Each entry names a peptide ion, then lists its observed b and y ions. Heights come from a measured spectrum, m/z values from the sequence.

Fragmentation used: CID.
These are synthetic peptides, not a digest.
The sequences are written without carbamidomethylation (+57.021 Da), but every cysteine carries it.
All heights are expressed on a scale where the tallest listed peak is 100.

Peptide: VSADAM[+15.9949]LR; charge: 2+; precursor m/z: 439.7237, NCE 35
175.12 3 y1
187.11 30 b2
253.64 1 y4 2+
258.14 2 b3
288.20 6 y2
311.15 1 y5 2+
346.67 8 y6 2+
373.17 11 b4
390.19 10 y7 2+
435.24 4 y3
444.21 1 b5
506.28 16 y4
591.24 3 b6
621.30 27 y5
692.34 100 y6
704.33 2 b7
779.37 27 y7

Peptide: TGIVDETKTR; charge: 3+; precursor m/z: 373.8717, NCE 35
138.59 1 y2 2+
159.08 100 b2
175.12 7 y1
202.63 2 y3 2+
272.16 69 b3
276.17 25 y2
317.68 46 y5 2+
404.26 12 y3
422.72 2 b8 2+
473.25 4 b9 2+
486.26 13 b5
505.31 23 y4
615.30 12 b6
634.35 8 y5
716.35 1 b7
749.38 19 y6
844.44 1 b8
848.45 3 y7

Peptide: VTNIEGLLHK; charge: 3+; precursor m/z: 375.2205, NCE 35
142.59 1 y2 2+
147.11 12 y1
199.13 4 y3 2+
201.12 100 b2
255.67 6 y4 2+
284.17 2 y2
284.18 2 y5 2+
315.17 9 b3
348.71 13 y6 2+
397.26 38 y3
428.25 26 b4
462.27 28 y8 2+
489.27 9 b9 2+
510.34 9 y4
557.29 9 b5
567.36 77 y5
614.31 12 b6
696.40 73 y6
727.40 3 b7
809.49 14 y7
840.48 1 b8
923.53 1 y8
1024.58 1 y9

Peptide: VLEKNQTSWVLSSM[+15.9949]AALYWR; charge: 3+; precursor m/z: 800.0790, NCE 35
319.18 2 y4 2+
342.20 11 b3
361.20 44 y2
390.21 2 y6 2+
407.23 3 b7 2+
450.74 2 b8 2+
470.30 12 b4
507.25 6 y8 2+
524.26 100 y3
543.78 3 b9 2+
584.34 7 b5
593.32 13 b10 2+
607.31 11 y10 2+
637.35 60 y4
649.86 29 b11 2+
656.84 11 y11 2+
693.37 16 b12 2+
708.38 46 y5
712.40 13 b6
749.88 12 y12 2+
779.42 50 y6
793.40 2 y13 2+
810.41 2 b14 2+
813.45 7 b7
845.93 6 b15 2+
881.45 54 b16 2+
900.48 12 b8
907.95 7 y15 2+
926.46 16 y7
964.97 4 y16 2+
1013.49 14 y8
1029.02 4 y17 2+
1086.56 23 b9
1093.54 9 y18 2+
1100.52 20 y9
1150.08 1 y19 2+
1185.63 9 b10
1213.60 12 y10
1298.71 8 b11
1312.67 1 y11
1385.74 2 b12
1498.75 1 y12

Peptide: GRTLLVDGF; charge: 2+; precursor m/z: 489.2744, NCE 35
166.09 19 y1
214.13 1 b2
223.11 17 y2
271.18 1 b5 2+
315.18 1 b3
338.13 43 y3
378.22 1 b7 2+
406.73 10 b8 2+
428.26 10 b4
437.20 20 y4
460.76 1 y8 2+
541.35 45 b5
550.29 7 y5
640.41 100 b6
663.37 1 y6
755.44 28 b7
764.42 2 y7
812.46 30 b8
920.52 1 y8

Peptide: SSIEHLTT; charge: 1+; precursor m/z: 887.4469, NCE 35
288.16 1 b3
334.20 1 y3
417.20 1 b4
471.26 7 y4
554.26 23 b5
600.30 3 y5
667.34 100 b6
713.38 2 y6
768.39 59 b7
800.41 1 y7

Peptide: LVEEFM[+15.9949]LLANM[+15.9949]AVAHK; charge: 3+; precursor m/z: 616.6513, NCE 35
213.16 4 b2
263.16 1 y5 2+
284.17 1 y2
342.20 1 b3
355.21 1 y3
393.70 1 y7 2+
429.22 1 y8 2+
454.28 1 y4
471.24 1 b4
485.76 1 y9 2+
525.31 1 y5
542.30 1 y10 2+
672.35 1 y6
689.35 5 y12 2+
753.88 9 y13 2+
765.35 1 b6
786.39 5 y7
818.40 100 y14 2+
851.42 1 b15 2+
857.43 1 y8
867.93 6 y15 2+
878.43 1 b7
970.51 1 y9
991.52 1 b8
1062.55 1 b9
1083.60 1 y10
1176.60 1 b10
1230.63 1 y11
1394.67 1 b12

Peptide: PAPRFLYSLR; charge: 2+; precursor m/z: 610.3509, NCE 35
175.12 17 y1
288.20 4 y2
326.19 1 y5 2+
341.71 1 b6 2+
375.24 9 y3
422.25 21 b4
423.24 4 b7 2+
466.75 7 b8 2+
523.30 4 b9 2+
526.31 100 y8 2+
538.30 25 y4
561.82 22 y9 2+
569.32 6 b5
651.38 20 y5
682.40 22 b6
798.45 76 y6
845.47 34 b7
932.50 25 b8
954.55 1 y7
1045.58 88 b9
1051.60 1 y8
1122.64 1 y9

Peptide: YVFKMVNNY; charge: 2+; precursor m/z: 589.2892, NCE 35
182.08 5 y1
263.14 39 b2
296.12 9 y2
335.18 1 b5 2+
410.17 41 y3
410.21 41 b3
441.73 2 b7 2+
458.22 2 y7 2+
498.75 15 b8 2+
507.76 4 y8 2+
509.24 5 y4
538.30 7 b4
640.28 9 y5
669.34 7 b5
768.37 70 y6
768.41 70 b6
882.45 18 b7
915.44 100 y7
996.50 15 b8
1014.51 3 y8

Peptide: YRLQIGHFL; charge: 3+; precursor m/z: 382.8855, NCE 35
132.10 2 y1
160.59 1 b2 2+
208.62 1 y3 2+
217.13 4 b3 2+
237.13 1 y4 2+
279.17 7 y2
281.16 80 b4 2+
293.67 20 y5 2+
320.17 29 b2
337.70 22 b5 2+
357.70 4 y6 2+
366.21 1 b6 2+
414.24 27 y7 2+
416.23 4 y3
433.26 17 b3
434.74 17 b7 2+
473.25 100 y4
492.29 13 y8 2+
508.28 15 b8 2+
561.31 49 b4
586.33 77 y5
674.40 1 b5
714.39 1 y6
731.42 1 b6
827.48 1 y7
868.48 1 b7